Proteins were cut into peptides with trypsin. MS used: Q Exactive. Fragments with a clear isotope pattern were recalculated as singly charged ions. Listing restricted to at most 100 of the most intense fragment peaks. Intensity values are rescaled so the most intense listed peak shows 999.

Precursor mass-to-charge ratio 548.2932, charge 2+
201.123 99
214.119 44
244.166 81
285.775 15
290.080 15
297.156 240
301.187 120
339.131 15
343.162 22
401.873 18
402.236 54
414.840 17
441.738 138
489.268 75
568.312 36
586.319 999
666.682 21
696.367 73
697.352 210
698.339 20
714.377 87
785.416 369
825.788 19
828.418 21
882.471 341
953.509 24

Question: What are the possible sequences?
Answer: {"AAAPAQPSTGPK": "99%"}

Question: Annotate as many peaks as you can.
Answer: 586.319 y6, 785.416 y8, 882.471 y9, 297.156 internal PAQ, 697.352 y7-NH3, 441.738 y9^2+, 301.187 y3, 714.377 y7, 244.166 y2, 489.268 y5, 696.367 y7-H2O, 402.236 y4, 214.119 b3, 568.312 y6-H2O, 953.509 y10, 343.162 internal PSTG

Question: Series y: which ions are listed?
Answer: y2, y3, y4, y5, y6, y7, y8, y9 and y10.